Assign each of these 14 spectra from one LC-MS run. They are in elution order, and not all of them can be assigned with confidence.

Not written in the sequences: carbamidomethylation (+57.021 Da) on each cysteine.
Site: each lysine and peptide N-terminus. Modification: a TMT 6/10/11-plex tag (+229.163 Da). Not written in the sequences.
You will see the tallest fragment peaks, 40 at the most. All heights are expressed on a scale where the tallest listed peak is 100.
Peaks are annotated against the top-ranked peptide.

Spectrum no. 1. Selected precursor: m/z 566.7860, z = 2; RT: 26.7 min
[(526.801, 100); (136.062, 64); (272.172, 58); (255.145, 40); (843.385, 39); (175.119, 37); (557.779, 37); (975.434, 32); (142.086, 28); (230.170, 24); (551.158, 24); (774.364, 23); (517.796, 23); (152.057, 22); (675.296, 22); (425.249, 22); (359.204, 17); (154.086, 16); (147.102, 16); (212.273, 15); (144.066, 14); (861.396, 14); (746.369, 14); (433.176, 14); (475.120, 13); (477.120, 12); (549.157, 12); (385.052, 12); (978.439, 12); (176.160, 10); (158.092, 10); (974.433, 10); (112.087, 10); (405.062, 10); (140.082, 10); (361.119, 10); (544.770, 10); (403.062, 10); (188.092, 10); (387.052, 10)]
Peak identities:
* 175.119 = y1
* 272.172 = y2
* 359.204 = y3
* 675.296 = b3
* 774.364 = b4
* 861.396 = b5
* 158.092 = y1-NH3
* 255.145 = y2-NH3
* 843.385 = b5-H2O
* 746.369 = a4
* 517.796 = precursor-H3PO4^2+
* 557.779 = precursor-H2O^2+
* 112.087 = imm(R-NH3)
* 230.170 = cleaved tag
What it could be:
1) TY(ph)TVSPR (strong, 95%)
Theoretical neutral mass: 1131.5528 Da
Explained intensity: 42%
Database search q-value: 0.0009
Organism: Homo sapiens

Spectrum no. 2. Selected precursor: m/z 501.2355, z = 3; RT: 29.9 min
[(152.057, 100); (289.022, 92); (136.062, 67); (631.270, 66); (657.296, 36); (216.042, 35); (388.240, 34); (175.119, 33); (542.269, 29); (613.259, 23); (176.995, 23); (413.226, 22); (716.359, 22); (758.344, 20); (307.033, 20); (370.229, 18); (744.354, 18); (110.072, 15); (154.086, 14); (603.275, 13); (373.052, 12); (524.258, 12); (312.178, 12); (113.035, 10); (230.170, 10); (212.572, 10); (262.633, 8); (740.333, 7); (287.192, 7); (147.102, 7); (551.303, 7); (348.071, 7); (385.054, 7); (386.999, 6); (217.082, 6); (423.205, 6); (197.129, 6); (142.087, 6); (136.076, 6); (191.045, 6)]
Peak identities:
* 175.119 = y1
* 312.178 = y2
* 413.226 = y3
* 542.269 = y4
* 657.296 = y5
* 758.344 = y6
* 287.192 = b1
* 388.240 = b2
* 631.270 = b3
* 744.354 = b4
* 524.258 = y4-H2O
* 262.633 = y4-H2O^2+
* 740.333 = y6-H2O
* 370.229 = b2-H2O
* 613.259 = b3-H2O
* 603.275 = a3
* 716.359 = a4
* 217.082 = internal-TD
* 110.072 = imm(H)
* 136.076 = imm(Y)
* 216.042 = imm(Y(ph))
* 230.170 = cleaved tag
What it could be:
1) GTY(ph)LTDETHR (very strong, 99%)
Theoretical neutral mass: 1500.6813 Da
Explained intensity: 53%
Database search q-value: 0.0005
Organism: Homo sapiens

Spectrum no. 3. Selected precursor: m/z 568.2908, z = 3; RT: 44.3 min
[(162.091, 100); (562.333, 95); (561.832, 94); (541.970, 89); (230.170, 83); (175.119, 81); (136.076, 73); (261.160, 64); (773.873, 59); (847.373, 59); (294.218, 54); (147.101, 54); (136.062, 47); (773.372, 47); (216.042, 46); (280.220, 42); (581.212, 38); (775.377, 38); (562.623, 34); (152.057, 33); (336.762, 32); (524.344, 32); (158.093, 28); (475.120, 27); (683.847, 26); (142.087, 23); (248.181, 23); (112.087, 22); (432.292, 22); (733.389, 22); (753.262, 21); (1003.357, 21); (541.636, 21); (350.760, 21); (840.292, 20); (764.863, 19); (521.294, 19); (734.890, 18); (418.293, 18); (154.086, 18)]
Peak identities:
* 175.119 = y1
* 581.212 = y3
* 753.262 = y5
* 840.292 = y6
* 1003.357 = y7
* 294.218 = b1^2+
* 350.760 = b2^2+
* 432.292 = b3^2+
* 561.832 = b6^2+
* 158.093 = y1-NH3
* 112.087 = imm(R-NH3)
* 136.076 = imm(Y)
* 216.042 = imm(Y(ph))
* 230.170 = cleaved tag
* 562.333 = b6^2+ isotope
What it could be:
1) KIYSGDYY(ph)R (weak, 55%)
2) KIYSGDY(ph)YR (weak, 45%)

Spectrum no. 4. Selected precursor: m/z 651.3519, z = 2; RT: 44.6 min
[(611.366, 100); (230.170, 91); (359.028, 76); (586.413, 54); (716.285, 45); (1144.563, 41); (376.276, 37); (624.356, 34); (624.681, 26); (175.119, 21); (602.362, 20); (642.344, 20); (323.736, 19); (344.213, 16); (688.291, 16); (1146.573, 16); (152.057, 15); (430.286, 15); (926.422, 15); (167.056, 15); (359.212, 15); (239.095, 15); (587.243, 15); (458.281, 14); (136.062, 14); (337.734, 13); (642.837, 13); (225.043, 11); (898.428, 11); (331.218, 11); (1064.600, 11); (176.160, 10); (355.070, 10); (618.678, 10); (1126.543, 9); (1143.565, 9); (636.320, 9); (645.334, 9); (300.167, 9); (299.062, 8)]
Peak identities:
* 376.276 = y1
* 586.413 = y3
* 331.218 = b1
* 716.285 = b4
* 926.422 = b6
* 688.291 = a4
* 898.428 = a6
* 602.362 = precursor-H3PO4^2+
* 642.344 = precursor-H2O^2+
* 642.837 = precursor-NH3^2+
* 230.170 = cleaved tag
What it could be:
1) TMSS(ph)PIK (weak, 60%)
2) TMS(ph)SPIK (very weak, 25%)
3) anything else (very weak, 15%)
Organism: Homo sapiens

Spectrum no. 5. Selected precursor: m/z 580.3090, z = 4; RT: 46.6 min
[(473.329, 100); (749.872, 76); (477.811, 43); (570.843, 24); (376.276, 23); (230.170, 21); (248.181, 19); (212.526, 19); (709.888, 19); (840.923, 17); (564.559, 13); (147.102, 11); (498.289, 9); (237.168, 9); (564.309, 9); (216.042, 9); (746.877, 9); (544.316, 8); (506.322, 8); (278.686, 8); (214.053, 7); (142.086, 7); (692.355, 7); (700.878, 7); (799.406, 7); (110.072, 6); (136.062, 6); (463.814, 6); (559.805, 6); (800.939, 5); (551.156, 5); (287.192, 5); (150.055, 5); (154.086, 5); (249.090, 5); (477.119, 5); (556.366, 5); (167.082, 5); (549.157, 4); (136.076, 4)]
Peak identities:
* 376.276 = y1
* 473.329 = y2
* 237.168 = y2^2+
* 287.192 = b1
* 498.289 = b3
* 477.811 = b5^2+
* 506.322 = b6^2+
* 570.843 = b7^2+
* 692.355 = b8^2+
* 749.872 = b9^2+
* 799.406 = b10^2+
* 556.366 = y3-CH4SO
* 840.923 = b11-H2O^2+
* 564.309 = precursor-CH4SO^4+
* 249.090 = internal-TM(ox)
* 136.076 = imm(Y)
* 216.042 = imm(Y(ph))
* 230.170 = cleaved tag
* 564.559 = precursor-CH4SO^4+ isotope
What it could be:
1) GPNVKGEY(ph)DVTM(ox)PK (very strong, 98%)
Theoretical neutral mass: 2317.1998 Da
Explained intensity: 70%
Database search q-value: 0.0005
Organism: Homo sapiens

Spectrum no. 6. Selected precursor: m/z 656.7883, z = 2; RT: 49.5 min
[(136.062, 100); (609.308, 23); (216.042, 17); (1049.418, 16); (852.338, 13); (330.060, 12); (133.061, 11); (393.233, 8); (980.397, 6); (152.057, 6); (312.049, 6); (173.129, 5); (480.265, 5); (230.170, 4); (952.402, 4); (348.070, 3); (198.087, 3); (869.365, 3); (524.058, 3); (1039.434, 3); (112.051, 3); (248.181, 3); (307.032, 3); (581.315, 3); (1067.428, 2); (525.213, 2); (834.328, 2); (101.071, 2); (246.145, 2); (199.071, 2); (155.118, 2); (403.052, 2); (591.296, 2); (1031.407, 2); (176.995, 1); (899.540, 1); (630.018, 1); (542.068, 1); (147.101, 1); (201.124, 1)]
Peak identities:
* 133.061 = y1
* 246.145 = y2
* 393.233 = b1
* 480.265 = b2
* 609.308 = b3
* 852.338 = b4
* 980.397 = b5
* 1067.428 = b6
* 591.296 = b3-H2O
* 834.328 = b4-H2O
* 1049.418 = b6-H2O
* 581.315 = a3
* 952.402 = a5
* 1039.434 = a6
* 101.071 = imm(Q)
* 216.042 = imm(Y(ph))
* 230.170 = cleaved tag
What it could be:
1) YSEY(ph)QSIN (very strong, 99%)
Theoretical neutral mass: 1311.5587 Da
Explained intensity: 42%
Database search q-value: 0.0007
Organism: Homo sapiens

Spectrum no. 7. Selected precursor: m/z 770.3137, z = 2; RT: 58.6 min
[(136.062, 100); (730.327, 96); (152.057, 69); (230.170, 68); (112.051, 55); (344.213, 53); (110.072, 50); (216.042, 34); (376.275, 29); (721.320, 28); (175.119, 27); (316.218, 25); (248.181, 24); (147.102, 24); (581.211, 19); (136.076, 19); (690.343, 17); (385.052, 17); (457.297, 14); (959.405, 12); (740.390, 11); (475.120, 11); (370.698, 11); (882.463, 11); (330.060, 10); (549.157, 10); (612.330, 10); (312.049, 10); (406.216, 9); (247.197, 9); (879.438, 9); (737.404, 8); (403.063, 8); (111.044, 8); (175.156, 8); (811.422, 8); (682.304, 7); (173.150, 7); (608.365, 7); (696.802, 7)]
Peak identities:
* 175.119 = y1
* 581.211 = y3
* 344.213 = b1
* 457.297 = b2
* 959.405 = b6
* 316.218 = a1
* 721.320 = precursor-H3PO4^2+
* 136.076 = imm(Y)
* 216.042 = imm(Y(ph))
* 230.170 = cleaved tag
What it could be:
1) NLY(ph)SGDY(ph)YR (weak, 55%)
2) NLY(ph)SGDYY(ph)R (very weak, 35%)
Organism: Homo sapiens

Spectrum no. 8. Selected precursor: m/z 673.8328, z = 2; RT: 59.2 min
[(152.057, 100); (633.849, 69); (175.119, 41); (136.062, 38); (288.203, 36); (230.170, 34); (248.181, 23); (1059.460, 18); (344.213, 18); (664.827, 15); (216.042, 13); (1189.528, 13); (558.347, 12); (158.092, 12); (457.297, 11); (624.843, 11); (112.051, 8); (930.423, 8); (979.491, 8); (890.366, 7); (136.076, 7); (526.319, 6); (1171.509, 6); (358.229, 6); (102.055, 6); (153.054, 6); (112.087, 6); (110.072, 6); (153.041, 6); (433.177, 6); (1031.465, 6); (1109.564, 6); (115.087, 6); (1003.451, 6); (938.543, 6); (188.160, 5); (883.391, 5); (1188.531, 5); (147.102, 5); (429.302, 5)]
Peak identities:
* 175.119 = y1
* 288.203 = y2
* 890.366 = y6
* 1003.451 = y7
* 344.213 = b1
* 457.297 = b2
* 558.347 = b3
* 930.423 = b5
* 1059.460 = b6
* 158.092 = y1-NH3
* 429.302 = a2
* 1031.465 = a6
* 624.843 = precursor-H3PO4^2+
* 664.827 = precursor-H2O^2+
* 102.055 = imm(E)
* 112.087 = imm(R-NH3)
* 136.076 = imm(Y)
* 216.042 = imm(Y(ph))
* 230.170 = cleaved tag
What it could be:
1) NITY(ph)EELR (very strong, 99%)
Theoretical neutral mass: 1345.6482 Da
Explained intensity: 44%
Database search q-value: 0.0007
Organism: Homo sapiens

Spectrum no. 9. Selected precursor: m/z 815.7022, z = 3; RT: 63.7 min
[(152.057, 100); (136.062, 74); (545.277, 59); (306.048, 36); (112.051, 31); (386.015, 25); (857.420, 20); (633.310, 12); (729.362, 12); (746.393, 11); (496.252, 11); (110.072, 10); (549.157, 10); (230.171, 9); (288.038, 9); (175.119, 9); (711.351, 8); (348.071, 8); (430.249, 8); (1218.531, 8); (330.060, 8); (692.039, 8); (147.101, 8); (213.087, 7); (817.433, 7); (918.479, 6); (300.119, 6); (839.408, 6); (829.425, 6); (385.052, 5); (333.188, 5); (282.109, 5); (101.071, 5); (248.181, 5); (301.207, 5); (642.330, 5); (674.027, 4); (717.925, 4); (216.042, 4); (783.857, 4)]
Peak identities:
* 175.119 = y1
* 333.188 = y3
* 496.252 = y4
* 633.310 = y5
* 746.393 = y6
* 817.433 = y7
* 918.479 = y8
* 1218.531 = y10
* 301.207 = b1
* 430.249 = b2
* 545.277 = b3
* 642.330 = b4
* 729.362 = b5
* 857.420 = b6
* 711.351 = b5-H2O
* 839.408 = b6-H2O
* 829.425 = a6
* 282.109 = internal-DPS-H2O
* 300.119 = internal-DPS
* 101.071 = imm(Q)
* 110.072 = imm(H)
* 216.042 = imm(Y(ph))
* 230.171 = cleaved tag
What it could be:
1) AEDPSQPDSAGY(ph)TALHYASR (very strong, 98%)
Theoretical neutral mass: 2444.0848 Da
Explained intensity: 41%
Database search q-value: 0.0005
Organism: Homo sapiens

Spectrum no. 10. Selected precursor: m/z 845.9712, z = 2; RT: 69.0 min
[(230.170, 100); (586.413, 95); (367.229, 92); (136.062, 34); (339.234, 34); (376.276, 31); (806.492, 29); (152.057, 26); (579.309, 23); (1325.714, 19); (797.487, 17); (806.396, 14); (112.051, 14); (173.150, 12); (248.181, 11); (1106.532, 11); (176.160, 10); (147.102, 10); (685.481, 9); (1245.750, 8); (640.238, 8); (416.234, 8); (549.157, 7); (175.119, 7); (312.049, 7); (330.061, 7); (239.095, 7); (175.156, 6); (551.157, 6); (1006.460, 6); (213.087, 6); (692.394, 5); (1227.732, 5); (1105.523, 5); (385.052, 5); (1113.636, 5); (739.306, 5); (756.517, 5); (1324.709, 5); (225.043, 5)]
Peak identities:
* 376.276 = y1
* 586.413 = y3
* 685.481 = y4
* 756.517 = y5
* 1324.709 = y9
* 367.229 = b1
* 579.309 = b3
* 692.394 = b4
* 1006.460 = b6
* 1105.523 = b7
* 339.234 = a1
* 213.087 = internal-PD
* 640.238 = internal-PDIY(ph)A
* 739.306 = internal-PDIY(ph)AV
* 230.170 = cleaved tag
What it could be:
1) HPDIY(ph)AVPIK (very strong, 99%)
Theoretical neutral mass: 1689.9261 Da
Explained intensity: 59%
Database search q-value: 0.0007
Organism: Homo sapiens

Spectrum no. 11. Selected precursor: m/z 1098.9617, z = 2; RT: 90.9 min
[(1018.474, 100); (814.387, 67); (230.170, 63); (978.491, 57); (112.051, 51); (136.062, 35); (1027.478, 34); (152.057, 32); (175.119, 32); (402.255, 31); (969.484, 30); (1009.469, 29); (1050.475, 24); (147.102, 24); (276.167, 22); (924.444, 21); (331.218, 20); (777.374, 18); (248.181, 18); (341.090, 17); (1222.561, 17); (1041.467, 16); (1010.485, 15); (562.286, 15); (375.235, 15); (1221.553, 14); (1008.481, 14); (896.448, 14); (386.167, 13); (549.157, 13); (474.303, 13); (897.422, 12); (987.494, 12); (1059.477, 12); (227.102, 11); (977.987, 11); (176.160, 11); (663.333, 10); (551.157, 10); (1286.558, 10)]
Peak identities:
* 175.119 = y1
* 276.167 = y2
* 375.235 = y3
* 474.303 = y4
* 814.387 = y6
* 331.218 = b1
* 402.255 = b2
* 562.286 = b3
* 663.333 = b4
* 777.374 = b5
* 924.444 = b6
* 897.422 = y7-H3PO4
* 896.448 = a6
* 230.170 = cleaved tag
What it could be:
1) TACTNFM(ox)MT(ph)PY(ph)VVTR (weak, 60%)
2) TACTNFMM(ox)T(ph)PY(ph)VVTR (weak, 40%)
Organism: Homo sapiens

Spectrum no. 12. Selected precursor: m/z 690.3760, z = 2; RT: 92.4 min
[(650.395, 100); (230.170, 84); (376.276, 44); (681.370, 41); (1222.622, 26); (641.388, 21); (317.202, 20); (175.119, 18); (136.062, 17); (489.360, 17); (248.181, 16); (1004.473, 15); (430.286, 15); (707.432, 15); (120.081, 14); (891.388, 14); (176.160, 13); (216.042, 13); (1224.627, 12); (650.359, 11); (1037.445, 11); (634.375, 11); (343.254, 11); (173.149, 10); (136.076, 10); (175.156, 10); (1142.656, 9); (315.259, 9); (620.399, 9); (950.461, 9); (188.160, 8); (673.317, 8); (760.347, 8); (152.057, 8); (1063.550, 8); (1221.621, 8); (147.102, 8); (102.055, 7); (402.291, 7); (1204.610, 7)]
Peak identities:
* 376.276 = y1
* 489.360 = y2
* 620.399 = y3
* 707.432 = y4
* 950.461 = y5
* 1063.550 = y6
* 317.202 = b1
* 430.286 = b2
* 673.317 = b3
* 760.347 = b4
* 891.388 = b5
* 1004.473 = b6
* 402.291 = a2
* 641.388 = precursor-H3PO4^2+
* 681.370 = precursor-H2O^2+
* 136.076 = imm(Y)
* 216.042 = imm(Y(ph))
* 230.170 = cleaved tag
What it could be:
1) SLY(ph)SMIK (very strong, 99%)
Theoretical neutral mass: 1378.7337 Da
Explained intensity: 51%
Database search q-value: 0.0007

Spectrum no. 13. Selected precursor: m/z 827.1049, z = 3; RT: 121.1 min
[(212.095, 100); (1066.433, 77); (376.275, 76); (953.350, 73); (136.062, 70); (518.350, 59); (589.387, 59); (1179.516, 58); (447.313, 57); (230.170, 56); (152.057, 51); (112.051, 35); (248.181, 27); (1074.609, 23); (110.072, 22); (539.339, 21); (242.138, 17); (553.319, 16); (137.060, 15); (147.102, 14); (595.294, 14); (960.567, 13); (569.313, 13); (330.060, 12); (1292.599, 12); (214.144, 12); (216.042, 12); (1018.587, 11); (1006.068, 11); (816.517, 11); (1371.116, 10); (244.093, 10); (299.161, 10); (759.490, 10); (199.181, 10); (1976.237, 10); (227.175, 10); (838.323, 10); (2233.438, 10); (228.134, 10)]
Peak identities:
* 376.275 = y1
* 447.313 = y2
* 518.350 = y3
* 589.387 = y4
* 759.490 = y6
* 816.517 = y7
* 960.567 = y9
* 1074.609 = y11
* 595.294 = b3
* 838.323 = b4
* 953.350 = b5
* 1066.433 = b6
* 1179.516 = b7
* 1292.599 = b8
* 199.181 = internal-LI-CO
* 227.175 = internal-LI
* 228.134 = internal-IGG
* 216.042 = imm(Y(ph))
* 230.170 = cleaved tag
What it could be:
1) SYDY(ph)DLIIIGGGSGGLAAAK (strong, 95%)
Theoretical neutral mass: 2478.2813 Da
Explained intensity: 57%
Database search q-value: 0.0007
Organism: Homo sapiens

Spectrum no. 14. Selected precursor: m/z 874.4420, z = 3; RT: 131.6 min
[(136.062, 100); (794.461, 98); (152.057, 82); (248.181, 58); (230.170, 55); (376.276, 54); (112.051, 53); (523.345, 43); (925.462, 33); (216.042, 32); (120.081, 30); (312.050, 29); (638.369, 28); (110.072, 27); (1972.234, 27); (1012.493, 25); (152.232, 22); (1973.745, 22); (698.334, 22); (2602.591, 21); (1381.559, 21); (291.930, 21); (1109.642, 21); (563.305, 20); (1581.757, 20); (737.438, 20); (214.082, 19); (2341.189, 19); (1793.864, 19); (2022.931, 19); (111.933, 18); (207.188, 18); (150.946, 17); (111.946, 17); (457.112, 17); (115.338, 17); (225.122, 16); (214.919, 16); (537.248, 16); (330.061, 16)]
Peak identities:
* 376.276 = y1
* 523.345 = y2
* 638.369 = y3
* 737.438 = y4
* 794.461 = y5
* 1109.642 = y8
* 563.305 = b3
* 925.462 = b6
* 1012.493 = b7
* 1381.559 = b10-H2O
* 120.081 = imm(F)
* 216.042 = imm(Y(ph))
* 230.170 = cleaved tag
What it could be:
1) FADNTFSGSY(ph)ITTIGVDFK (strong, 90%)
2) FADNTFSGS(ph)YITTIGVDFK (very weak, 10%)
Theoretical neutral mass: 2620.2868 Da
Explained intensity: 39%
Organism: Homo sapiens

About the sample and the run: Sampled organism(s): Homo sapiens. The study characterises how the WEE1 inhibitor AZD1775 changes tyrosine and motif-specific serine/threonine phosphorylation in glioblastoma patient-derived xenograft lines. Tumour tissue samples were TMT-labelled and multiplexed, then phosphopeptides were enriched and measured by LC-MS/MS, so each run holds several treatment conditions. The sample: strain: patient-derived xenograft line GBM22; material: glioblastoma xenograft tumour tissue; health: glioblastoma; method: TMT6plex labelling. The digestion used trypsin. How were the ions fragmented? By HCD.